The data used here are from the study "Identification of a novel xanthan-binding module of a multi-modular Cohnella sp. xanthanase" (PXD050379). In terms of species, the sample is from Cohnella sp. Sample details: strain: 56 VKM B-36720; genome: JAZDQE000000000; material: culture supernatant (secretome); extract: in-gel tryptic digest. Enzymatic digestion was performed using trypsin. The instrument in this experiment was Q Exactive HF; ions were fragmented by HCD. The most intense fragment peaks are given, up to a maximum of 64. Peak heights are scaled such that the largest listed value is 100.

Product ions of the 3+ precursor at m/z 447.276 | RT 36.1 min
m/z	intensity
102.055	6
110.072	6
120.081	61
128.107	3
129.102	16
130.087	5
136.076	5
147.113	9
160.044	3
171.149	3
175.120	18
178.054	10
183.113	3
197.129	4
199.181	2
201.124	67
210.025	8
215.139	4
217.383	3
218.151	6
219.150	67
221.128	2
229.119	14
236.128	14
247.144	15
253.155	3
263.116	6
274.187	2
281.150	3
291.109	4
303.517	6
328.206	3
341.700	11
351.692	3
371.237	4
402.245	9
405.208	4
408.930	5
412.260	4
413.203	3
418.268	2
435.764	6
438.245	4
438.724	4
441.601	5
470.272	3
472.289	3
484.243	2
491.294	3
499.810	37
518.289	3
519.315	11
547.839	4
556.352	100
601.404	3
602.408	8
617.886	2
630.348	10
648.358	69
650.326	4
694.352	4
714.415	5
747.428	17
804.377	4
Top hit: DIIKRPVITER
Est. probability: 80%
Other possibilities: DLIKRPVITER (prob. 20%)
I/L variants: identical fragment masses.
Observed mass: 1338.806 Da
Annotation (best match): immonium E (102.055); y1 (175.120); a2 (201.124); b2 (229.119); y9+++ (371.237); y3 (405.208); y10+++ (408.930); y7++ (435.764); prec-NH3+++ (441.601); y8-NH3++ (491.294); y8++ (499.810); y4 (518.289); y9-NH3++ (547.839); y9++ (556.352); y6 (714.415)